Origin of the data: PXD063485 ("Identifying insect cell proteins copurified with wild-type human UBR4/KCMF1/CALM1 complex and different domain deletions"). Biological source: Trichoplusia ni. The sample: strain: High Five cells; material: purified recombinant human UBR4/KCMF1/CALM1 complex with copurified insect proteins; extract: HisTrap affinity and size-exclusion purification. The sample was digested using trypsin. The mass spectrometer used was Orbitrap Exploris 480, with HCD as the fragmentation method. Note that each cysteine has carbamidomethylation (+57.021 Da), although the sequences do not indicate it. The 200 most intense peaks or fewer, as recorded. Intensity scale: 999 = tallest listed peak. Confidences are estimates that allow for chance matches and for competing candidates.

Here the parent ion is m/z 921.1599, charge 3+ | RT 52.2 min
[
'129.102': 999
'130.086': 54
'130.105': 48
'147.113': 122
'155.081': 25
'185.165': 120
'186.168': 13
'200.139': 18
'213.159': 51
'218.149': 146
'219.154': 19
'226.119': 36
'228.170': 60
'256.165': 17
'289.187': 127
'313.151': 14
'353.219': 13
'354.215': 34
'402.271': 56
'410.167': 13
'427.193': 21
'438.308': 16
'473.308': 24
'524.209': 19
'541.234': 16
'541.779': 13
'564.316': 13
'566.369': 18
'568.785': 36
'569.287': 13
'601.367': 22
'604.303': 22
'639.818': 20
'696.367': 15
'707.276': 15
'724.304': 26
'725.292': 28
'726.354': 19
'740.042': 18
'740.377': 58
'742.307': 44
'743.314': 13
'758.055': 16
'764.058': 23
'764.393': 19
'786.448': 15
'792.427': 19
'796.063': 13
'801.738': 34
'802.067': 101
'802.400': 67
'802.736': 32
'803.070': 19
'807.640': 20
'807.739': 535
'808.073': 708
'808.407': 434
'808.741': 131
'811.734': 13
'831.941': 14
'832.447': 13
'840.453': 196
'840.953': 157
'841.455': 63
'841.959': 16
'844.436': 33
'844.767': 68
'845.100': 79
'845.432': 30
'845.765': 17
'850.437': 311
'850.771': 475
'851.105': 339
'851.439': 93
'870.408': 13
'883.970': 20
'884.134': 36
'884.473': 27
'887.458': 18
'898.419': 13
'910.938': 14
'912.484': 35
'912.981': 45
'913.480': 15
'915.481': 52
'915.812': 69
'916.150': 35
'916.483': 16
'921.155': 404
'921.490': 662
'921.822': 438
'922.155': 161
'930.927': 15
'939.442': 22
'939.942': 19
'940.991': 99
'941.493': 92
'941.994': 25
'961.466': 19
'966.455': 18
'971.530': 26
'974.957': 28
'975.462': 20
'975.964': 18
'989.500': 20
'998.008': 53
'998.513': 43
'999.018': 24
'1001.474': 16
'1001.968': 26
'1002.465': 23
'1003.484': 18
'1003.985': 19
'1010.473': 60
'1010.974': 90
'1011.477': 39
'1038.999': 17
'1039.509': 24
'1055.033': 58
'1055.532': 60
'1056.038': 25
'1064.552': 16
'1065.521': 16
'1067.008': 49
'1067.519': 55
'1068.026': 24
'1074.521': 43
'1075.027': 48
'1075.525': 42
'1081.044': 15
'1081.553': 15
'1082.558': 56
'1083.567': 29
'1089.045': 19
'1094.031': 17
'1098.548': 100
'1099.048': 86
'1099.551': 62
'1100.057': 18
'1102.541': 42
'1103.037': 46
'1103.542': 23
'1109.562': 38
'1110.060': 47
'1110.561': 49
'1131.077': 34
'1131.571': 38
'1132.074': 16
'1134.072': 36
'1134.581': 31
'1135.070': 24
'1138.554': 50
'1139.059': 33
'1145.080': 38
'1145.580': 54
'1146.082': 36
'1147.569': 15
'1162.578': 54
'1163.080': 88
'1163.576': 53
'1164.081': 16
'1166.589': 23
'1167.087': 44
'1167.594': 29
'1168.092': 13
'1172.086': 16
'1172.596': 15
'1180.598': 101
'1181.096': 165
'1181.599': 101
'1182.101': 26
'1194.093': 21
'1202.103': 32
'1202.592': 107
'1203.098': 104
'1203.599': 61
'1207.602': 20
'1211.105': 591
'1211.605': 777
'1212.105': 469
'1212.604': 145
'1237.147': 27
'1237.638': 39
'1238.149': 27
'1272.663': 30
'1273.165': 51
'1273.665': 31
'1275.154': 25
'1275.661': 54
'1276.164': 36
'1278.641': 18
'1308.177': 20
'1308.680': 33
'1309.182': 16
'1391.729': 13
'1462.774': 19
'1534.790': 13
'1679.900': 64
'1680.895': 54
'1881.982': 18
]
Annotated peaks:
147.113	y1 +K
218.149	y2 +A
289.187	y3 +A
402.271	y4 +L
473.308	y5 +A
601.367	y7 +GA
786.448	y10 +GGA
971.530	y13 +GGA
564.316	y14 2+ +R
1679.900	y19
840.453	y19 2+
883.970	y20 2+ +S
912.484	y21 2+ +G
940.991	y22 2+ +G
998.008	y23 2+ +N
1055.033	y24 2+ +N
1098.548	y25 2+ +S
1134.072	y26 2+ +A
1162.578	y27 2+ +G
1211.105	y28 2+ +P
807.739	y28 3+
1275.154	y29 2+ +K
850.437	y29 3+
213.159	b2 +LV
438.308	b4 +KP
566.369	b6 +GA
1082.558	b12
541.779	b12 2+
1081.044	b24 2+
1109.562	b25 2+ +G
1145.080	b26 2+ +A
1180.598	b27 2+ +A
1237.147	b28 2+ +L
1272.663	b29 2+ +A
1308.177	b30 2+ +A
129.102	y1-H2O
130.086	y1-NH3
200.139	y2-H2O
831.941	y19-NH3 2+
989.500	y23-NH3 2+
1202.103	y28-H2O 2+
1202.592	y28-NH3 2+
1064.552	b12-H2O
887.458	b18-NH3 2+
1172.086	b27-NH3 2+
185.165	a2
915.481	precursor-NH3 3+
921.155	precursor 3+
155.081	internal PG
226.119	internal PGA
228.170	internal VK
256.165	internal AAL
313.151	internal PGAS
354.215	internal KPGA
427.193	internal PGASN
541.234	internal PGASNN
130.105	y1-H2O iso1
186.168	a2 iso1
219.154	y2 iso1
808.073	y28 3+ iso1
808.407	y28 3+ iso2
808.741	y28 3+ iso3
832.447	y19-NH3 2+ iso1
840.953	y19 2+ iso1
841.455	y19 2+ iso2
841.959	y19 2+ iso3
850.771	y29 3+ iso1
851.105	y29 3+ iso2
851.439	y29 3+ iso3
884.473	y20 2+ iso1
912.981	y21 2+ iso1
913.480	y21 2+ iso2
915.812	precursor-NH3 3+ iso1
916.150	precursor-NH3 3+ iso2
916.483	precursor-NH3 3+ iso3
921.490	precursor 3+ iso1
921.822	precursor 3+ iso2
922.155	precursor 3+ iso3
941.493	y22 2+ iso1
941.994	y22 2+ iso2
998.513	y23 2+ iso1
999.018	y23 2+ iso2
1055.532	y24 2+ iso1
1056.038	y24 2+ iso2
1081.553	b24 2+ iso1
1083.567	b12 iso1
1099.048	y25 2+ iso1
1099.551	y25 2+ iso2
1100.057	y25 2+ iso3
1110.060	b25 2+ iso1
1110.561	b25 2+ iso2
1134.581	y26 2+ iso1
1145.580	b26 2+ iso1
1146.082	b26 2+ iso2
1163.080	y27 2+ iso1
1163.576	y27 2+ iso2
1164.081	y27 2+ iso3
1172.596	b27-NH3 2+ iso1
1181.096	b27 2+ iso1
1181.599	b27 2+ iso2
1182.101	b27 2+ iso3
1203.098	y28-NH3 2+ iso1
1203.599	y28-NH3 2+ iso2
1211.605	y28 2+ iso1
1212.105	y28 2+ iso2
1212.604	y28 2+ iso3
1237.638	b28 2+ iso1
1238.149	b28 2+ iso2
1273.165	b29 2+ iso1
1273.665	b29 2+ iso2
1275.661	y29 2+ iso1
1276.164	y29 2+ iso2
1308.680	b30 2+ iso1
1309.182	b30 2+ iso2
1680.895	y19 iso1
Suggested sequence: LVKPGASNNGGSPPCVVRGGAGGAGAALAAK (0.99)
Monoisotopic mass: 2760.4453 Da; Precursor mass error: +4.5 ppm; Protein match: Ataxin-2-like protein (LOC113495904, A0A7E5VQT9); Location: 280-310; Taxon: Trichoplusia ni; Precursor neutral mass: 2760.458 Da